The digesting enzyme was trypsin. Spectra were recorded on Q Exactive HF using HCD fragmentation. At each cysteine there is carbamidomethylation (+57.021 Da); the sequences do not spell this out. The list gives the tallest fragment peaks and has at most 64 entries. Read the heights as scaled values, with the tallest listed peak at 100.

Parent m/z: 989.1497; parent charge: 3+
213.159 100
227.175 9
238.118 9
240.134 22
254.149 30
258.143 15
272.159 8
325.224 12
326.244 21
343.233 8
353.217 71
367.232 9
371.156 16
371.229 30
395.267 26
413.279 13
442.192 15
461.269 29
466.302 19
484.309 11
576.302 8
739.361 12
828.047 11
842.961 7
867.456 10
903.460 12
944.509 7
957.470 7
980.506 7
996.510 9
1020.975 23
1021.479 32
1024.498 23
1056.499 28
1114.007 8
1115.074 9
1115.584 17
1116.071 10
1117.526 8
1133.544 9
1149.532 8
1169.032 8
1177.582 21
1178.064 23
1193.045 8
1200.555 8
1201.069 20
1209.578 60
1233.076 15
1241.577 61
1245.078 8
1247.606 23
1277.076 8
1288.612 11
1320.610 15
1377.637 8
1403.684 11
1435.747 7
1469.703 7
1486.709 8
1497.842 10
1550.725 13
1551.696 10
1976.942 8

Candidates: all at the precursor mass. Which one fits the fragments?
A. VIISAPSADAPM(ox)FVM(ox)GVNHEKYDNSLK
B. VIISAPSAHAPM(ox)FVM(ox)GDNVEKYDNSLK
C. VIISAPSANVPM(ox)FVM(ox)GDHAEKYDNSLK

A, namely VIISAPSADAPM(ox)FVM(ox)GVNHEKYDNSLK. The number of matched b and y ions is 21 for A, 15 for B and 15 for C.

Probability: 0.99
Annotation:
213.159	b2
227.175	int II
240.134	int EK-H2O
254.149	int ISA-H2O
258.143	int EK
272.159	int ISA
326.244	b3
371.156	int PSAD
395.267	b4-H2O
413.279	b4
442.192	int PSADA
461.269	y4
466.302	b5-H2O
484.309	b5
576.302	y5
739.361	y6
867.456	y7
996.510	y8
1020.975	y17++
1021.479	y17++ iso1
1024.498	y18-CH4SO++
1056.499	y18++
1114.007	y19++
1117.526	y20-CH4SO++
1133.544	y9
1149.532	y20++
1193.045	y21++
1209.578	y22-CH4SO++
1233.076	y22-NH3++
1241.577	y22++
1247.606	y10
1277.076	y23++
1288.612	y24-CH4SO++
1320.610	y24++
1403.684	y12
1550.725	y13
1976.942	y17-CH4SO